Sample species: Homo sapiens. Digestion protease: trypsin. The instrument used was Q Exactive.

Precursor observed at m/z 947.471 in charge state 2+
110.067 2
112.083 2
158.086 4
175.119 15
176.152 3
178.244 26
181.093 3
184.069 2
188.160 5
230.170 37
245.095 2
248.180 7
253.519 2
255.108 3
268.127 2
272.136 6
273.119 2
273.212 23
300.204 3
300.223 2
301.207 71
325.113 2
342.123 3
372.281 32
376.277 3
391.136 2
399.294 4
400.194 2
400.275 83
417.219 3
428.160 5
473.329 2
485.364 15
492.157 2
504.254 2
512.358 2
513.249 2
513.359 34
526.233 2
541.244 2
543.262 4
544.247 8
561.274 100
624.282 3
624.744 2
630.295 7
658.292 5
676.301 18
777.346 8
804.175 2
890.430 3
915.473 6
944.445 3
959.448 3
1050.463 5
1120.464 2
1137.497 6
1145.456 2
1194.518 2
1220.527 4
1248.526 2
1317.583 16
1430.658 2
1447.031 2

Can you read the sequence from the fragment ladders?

The precursor is at m/z 947.471, its charge is 2+, and its neutral mass is 1892.927 Da.

y ladder, starting at 19.018 for water plus a proton, read from the C-terminus:
y1 175.119: +156.101 = R
y? 417.219: +242.100 = maybe N + Q; order not shown
y? 504.254: +87.035 = S
y? 561.274: +57.020 = G
y? 676.301: +115.027 = perhaps D
y? 777.346: +101.045 = T
y? 890.430: +113.084 = L/I
y? 1050.463: +160.033 = C(+57.02)
y? 1137.497: +87.034 = S
Remainder from the last y ion to MH+: 756.44 = an unresolved gap

The b ladder begins at 1.007 (a proton) and is read from the N-terminus:
b1 301.207: +300.200 = A with the terminal +229.16
b2 400.275: +99.068 = V
b3 513.359: +113.084 = L/I

b 513.359 plus y 1137.497 differs from the neutral mass plus two protons by 244.09 = maybe D + E, or M(+15.99) + P; order not shown

Result: [TMT6plex]-AVL<gap 244.09>SC[Carbamidomethyl]LT<gap 115.027>GS<gap 242.100>R, incomplete where a mass is shown. I and L are not distinguished.

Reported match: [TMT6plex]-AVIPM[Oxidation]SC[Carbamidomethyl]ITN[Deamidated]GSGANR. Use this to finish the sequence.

- PM[Oxidation]: calculated 244.088, observed 244.09
- N[Deamidated]: calculated 115.027, observed 115.027
- GAN: calculated 242.102, observed 242.100
Peptide mass: 1892.929 Da (calculated).

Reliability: 98%
Assigned peaks: 175.119 -> y1, 230.170 -> whole tag, 245.095 -> PM[Oxidation] internal, 272.136 -> y2-NH3, 273.119 -> GSGA internal, 273.212 -> a1, 301.207 -> b1, 372.281 -> a2, 400.194 -> y4-NH3, 400.275 -> b2, 417.219 -> y4, 485.364 -> a3, 492.157 -> PM[Oxidation]SC[Carbamidomethyl] internal, 504.254 -> y5, 513.359 -> b3, 543.262 -> y6-H2O, 544.247 -> y6-NH3, 561.274 -> y6, 658.292 -> y7-H2O, 676.301 -> y7, 777.346 -> y8, 890.430 -> y9, 915.473 -> p-CH4SO++, 1050.463 -> y10, 1120.464 -> y11-NH3, 1137.497 -> y11, 1220.527 -> y12-CH4SO, 1317.583 -> y13-CH4SO